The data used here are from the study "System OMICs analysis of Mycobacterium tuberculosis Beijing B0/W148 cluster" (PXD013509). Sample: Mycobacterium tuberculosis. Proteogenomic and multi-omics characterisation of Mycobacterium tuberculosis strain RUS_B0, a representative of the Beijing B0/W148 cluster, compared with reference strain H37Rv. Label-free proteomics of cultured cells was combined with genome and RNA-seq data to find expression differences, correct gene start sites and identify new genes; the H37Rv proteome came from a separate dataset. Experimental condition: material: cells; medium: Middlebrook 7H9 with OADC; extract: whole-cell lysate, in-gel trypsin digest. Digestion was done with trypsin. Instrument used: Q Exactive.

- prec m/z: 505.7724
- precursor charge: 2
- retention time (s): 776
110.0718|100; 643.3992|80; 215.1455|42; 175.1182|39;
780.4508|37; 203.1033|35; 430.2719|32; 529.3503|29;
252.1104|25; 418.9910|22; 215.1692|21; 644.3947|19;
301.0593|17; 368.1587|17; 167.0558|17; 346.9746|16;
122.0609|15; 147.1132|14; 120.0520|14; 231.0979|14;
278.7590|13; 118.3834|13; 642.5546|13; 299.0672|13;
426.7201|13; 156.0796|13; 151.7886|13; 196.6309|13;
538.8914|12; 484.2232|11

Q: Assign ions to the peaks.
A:
175.1182,y1 +R
430.2719,y4 +VGV
529.3503,y5 +V
643.3992,y6 +N
780.4508,y7 +H
231.0979,b2 +TE
368.1587,b3 +H
203.1033,a2
252.1104,int HN
110.0718,imm. H

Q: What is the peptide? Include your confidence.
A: TEHNVVGVR [secure, 99%]

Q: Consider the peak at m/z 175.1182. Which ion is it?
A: The ion observed at m/z 175.1182 is y1. It represents the last residue (R), charge 1+.

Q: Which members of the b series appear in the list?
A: b2 and b3.